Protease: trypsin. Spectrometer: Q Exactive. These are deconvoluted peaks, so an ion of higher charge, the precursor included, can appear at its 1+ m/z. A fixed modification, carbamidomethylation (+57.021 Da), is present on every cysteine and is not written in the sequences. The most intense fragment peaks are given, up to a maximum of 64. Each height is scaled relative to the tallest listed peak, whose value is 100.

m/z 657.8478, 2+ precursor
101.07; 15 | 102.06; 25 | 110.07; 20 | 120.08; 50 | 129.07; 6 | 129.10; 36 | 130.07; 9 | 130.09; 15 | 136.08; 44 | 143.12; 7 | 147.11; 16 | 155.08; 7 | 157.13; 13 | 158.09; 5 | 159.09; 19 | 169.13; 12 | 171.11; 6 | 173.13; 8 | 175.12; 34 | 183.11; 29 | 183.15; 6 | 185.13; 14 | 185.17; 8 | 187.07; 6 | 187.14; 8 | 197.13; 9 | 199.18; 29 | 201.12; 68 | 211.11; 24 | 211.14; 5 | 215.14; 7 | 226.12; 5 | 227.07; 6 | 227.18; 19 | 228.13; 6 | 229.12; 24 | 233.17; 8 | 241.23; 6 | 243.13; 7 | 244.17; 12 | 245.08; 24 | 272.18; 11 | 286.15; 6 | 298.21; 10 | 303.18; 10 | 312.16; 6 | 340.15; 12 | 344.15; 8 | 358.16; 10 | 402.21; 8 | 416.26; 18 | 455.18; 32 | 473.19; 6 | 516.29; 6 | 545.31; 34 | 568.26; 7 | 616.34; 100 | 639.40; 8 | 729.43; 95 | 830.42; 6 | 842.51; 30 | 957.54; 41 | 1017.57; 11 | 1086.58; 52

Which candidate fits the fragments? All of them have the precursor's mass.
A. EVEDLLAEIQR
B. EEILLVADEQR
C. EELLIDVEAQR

A. b and y ions matched: 12 for A, 3 for B and 3 for C.

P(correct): 99%
Identified fragments:
| m/z | ion |
|---|---|
| 175.12 | y1+ +R |
| 303.18 | y2+ +Q |
| 416.26 | y3+ +I |
| 545.31 | y4+ +E |
| 616.34 | y5+ +A |
| 729.43 | y6+ +L |
| 842.51 | y7+ +L |
| 957.54 | y8+ +D |
| 1086.58 | y9+ +E |
| 229.12 | b2+ +EV |
| 358.16 | b3+ +E |
| 473.19 | b4+ +D |
| 158.09 | y1-NH3+ |
| 286.15 | y2-NH3+ |
| 211.11 | b2-H2O+ |
| 340.15 | b3-H2O+ |
| 455.18 | b4-H2O+ |
| 568.26 | b5-H2O+ |
| 102.06 | a1+ |
| 201.12 | a2+ |
| 157.13 | int LA-CO |
| 185.13 | int LA |
| 199.18 | int LL-CO |
| 215.14 | int EI-CO |
| 227.07 | int ED-H2O |
| 227.18 | int LL |
| 243.13 | int EI |
| 245.08 | int ED |
| 298.21 | int LLA |
| 344.15 | int VED |
| 101.07 | imm Q |